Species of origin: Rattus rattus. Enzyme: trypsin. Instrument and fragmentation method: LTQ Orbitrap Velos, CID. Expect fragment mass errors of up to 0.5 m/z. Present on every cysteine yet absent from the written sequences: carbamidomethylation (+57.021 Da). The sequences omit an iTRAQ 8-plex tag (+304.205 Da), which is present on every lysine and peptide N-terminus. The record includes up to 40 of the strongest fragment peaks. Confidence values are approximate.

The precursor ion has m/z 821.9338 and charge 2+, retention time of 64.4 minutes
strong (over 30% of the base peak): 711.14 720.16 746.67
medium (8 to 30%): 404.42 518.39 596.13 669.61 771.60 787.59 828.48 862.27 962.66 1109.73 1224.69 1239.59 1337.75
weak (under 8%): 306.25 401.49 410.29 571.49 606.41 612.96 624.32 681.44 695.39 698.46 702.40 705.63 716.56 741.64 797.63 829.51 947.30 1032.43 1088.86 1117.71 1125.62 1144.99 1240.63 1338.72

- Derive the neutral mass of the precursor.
  By the relation M = (m/z − 1.00728) × 2, M is 1641.853 Da.

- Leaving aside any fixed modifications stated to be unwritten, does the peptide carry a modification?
  No.

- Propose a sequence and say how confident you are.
  #1 VNPTVFFDITAD [0.99]

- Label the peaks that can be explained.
  306.25 [y3] | 404.42 [b1] | 518.39 [b2] | 681.44 [y6] | 698.46 [b4-H2O] | 716.56 [b4] | 787.59 [a5] | 797.63 [b5-H2O] | 828.48 [y7] | 829.51 [y7 iso1] | 962.66 [b6] | 1109.73 [b7] | 1125.62 [y10] | 1224.69 [b8] | 1239.59 [y11] | 1240.63 [y11 iso1] | 1337.75 [b9] | 1338.72 [b9 iso1]

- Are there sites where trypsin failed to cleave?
  Count: 0.

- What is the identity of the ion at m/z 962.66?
  You are looking at b6 at m/z 962.66, which corresponds to the first 6 residues (VNPTVF), charge 1+.